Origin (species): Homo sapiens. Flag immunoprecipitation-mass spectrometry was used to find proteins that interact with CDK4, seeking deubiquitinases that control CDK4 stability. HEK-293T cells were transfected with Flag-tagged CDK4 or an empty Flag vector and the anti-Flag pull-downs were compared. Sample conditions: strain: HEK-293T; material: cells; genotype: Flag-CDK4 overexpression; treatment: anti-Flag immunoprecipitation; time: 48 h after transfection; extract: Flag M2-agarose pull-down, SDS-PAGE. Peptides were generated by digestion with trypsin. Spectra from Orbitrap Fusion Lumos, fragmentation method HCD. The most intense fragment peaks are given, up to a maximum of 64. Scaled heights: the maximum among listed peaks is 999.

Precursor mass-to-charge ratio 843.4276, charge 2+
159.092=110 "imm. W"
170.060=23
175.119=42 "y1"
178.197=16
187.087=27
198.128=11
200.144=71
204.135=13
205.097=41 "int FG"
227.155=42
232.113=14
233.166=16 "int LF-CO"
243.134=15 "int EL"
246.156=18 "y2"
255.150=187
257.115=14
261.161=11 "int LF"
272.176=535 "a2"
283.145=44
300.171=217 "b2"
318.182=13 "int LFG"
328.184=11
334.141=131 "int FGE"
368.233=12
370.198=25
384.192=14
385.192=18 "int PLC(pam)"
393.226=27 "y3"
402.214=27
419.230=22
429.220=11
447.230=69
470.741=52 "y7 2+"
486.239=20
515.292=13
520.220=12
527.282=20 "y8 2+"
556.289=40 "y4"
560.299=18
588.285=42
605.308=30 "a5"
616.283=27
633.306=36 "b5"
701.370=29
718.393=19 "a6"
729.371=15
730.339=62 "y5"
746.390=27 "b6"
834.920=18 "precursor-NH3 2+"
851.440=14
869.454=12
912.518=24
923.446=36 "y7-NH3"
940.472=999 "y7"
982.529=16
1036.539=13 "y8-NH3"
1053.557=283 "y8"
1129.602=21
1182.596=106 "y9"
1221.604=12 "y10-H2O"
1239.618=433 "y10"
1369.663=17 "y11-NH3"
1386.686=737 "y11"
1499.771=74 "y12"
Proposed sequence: WLFGELPLC(pam)YFAR
Posterior probability: 0.90
Monoisotopic mass: 1684.8436 Da | Mass error: -1.7 ppm | Intensity explained: 82% | Protein: TBC1 domain family member 24 (TBC1D24, Q9ULP9) | Protein positions: 215-227 | Protein's organism: Homo sapiens | Precursor neutral mass: 1684.841 Da | Order not shown by the fragments: P7-L8